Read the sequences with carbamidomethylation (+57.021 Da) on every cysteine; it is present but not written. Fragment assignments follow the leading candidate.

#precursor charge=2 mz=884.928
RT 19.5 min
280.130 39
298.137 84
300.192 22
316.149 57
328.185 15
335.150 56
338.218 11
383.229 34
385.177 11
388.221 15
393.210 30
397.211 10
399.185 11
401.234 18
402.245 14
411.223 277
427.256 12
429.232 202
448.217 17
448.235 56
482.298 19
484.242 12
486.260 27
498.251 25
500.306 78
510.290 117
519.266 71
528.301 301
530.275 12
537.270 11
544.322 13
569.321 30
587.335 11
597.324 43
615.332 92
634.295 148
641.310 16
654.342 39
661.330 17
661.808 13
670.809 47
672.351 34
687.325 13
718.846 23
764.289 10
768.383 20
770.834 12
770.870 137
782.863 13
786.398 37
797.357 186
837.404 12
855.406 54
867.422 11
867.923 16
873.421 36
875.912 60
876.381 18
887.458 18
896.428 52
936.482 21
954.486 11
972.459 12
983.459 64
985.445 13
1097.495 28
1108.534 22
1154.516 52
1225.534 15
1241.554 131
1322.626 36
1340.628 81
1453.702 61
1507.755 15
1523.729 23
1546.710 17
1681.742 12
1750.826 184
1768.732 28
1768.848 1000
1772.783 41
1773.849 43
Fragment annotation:
- y2, 335.150
- y3, 448.235
- y4, 519.266
- y5, 634.295
- y6, 797.357
- y7, 896.428
- y8, 983.459
- y9, 1097.495
- y10, 1154.516
- y11, 1241.554
- y12, 1340.628
- y12²⁺, 670.809
- y13, 1453.702
- y14²⁺, 770.870
- b3, 316.149
- b4, 429.232
- b5, 528.301
- b6, 615.332
- b7, 672.351
- b8, 786.398
- b9, 873.421
- y12-H2O, 1322.626
- y12-H2O²⁺, 661.808
- y13-NH3²⁺, 718.846
- y14-NH3, 1523.729
- b3-H2O, 298.137
- b4-H2O, 411.223
- b5-H2O, 510.290
- b6-H2O, 597.324
- b7-H2O, 654.342
- b8-H2O, 768.383
- b9-H2O, 855.406
- b10-H2O, 954.486
- a5, 500.306
- a6, 587.335
- prec-H2O²⁺, 875.912
- prec, 1768.848
- int VSL, 300.192
Assignment: EVSLVSGNSVYDALCR
Confidence in the match: 0.99
Monoisotopic mass: 1767.8461 Da | Intensity explained: 80% | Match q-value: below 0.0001 | Protein's organism: Akkermansia muciniphila | Order not shown by the fragments: E1-V2, C15-R16

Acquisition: The sample comes from Akkermansia muciniphila ATCC BAA-835. Cell pellets lysed in 8 M urea, reduced, FASP alkylation and trypsin digestion, C18 ZipTip desalting; nanoElute C18 (25 cm Aurora) separation on a timsTOF Pro in positive DDA-PASEF mode; spectral counting (NSAF) quantification. The sample: strain: ATCC BAA-835; treatment: monoculture; medium: BHI base medium; material: cell pellet; time: 24 h. Digestion of the proteins employed trypsin. What were the spectra measured on? timsTOF Pro.